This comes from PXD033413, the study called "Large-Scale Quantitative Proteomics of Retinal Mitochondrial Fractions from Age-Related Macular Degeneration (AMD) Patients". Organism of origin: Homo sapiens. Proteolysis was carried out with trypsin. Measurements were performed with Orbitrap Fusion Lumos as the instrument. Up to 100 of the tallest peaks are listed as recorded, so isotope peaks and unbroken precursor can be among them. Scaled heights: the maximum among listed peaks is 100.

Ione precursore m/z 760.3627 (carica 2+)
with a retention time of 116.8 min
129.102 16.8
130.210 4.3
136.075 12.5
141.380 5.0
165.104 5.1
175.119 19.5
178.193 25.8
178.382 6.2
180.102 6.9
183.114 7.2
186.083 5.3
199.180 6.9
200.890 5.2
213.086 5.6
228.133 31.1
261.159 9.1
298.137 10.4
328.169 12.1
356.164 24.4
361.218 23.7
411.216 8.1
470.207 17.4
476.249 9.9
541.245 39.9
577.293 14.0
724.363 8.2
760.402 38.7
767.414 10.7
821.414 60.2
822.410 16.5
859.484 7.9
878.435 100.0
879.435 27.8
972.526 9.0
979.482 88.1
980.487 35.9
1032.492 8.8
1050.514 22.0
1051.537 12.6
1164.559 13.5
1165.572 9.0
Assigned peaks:
- 175.12: y1 +R
- 361.22: y3 +SV
- 476.25: y4 +D
- 577.29: y5 +T
- 724.36: y6 +F
- 821.41: y7 +P
- 411.22: y7^2
- 878.44: y8 +G
- 979.48: y9 +T
- 1050.51: y10 +A
- 1164.56: y11 +N
- 356.16: b3 +C(+39.99)VI
- 470.21: b4 +N
- 541.25: b5 +A
- 328.17: a3
- 228.13: internal IN
- 822.41: y7 isotope
- 879.44: y8 isotope
- 980.49: y9 isotope
- 1165.57: y11 isotope
Assignment: C(+39.99)VINATGPFTDSVR
Estimated confidence: fair
Lower-ranked matches: none
Measured neutral mass: 1518.711 Da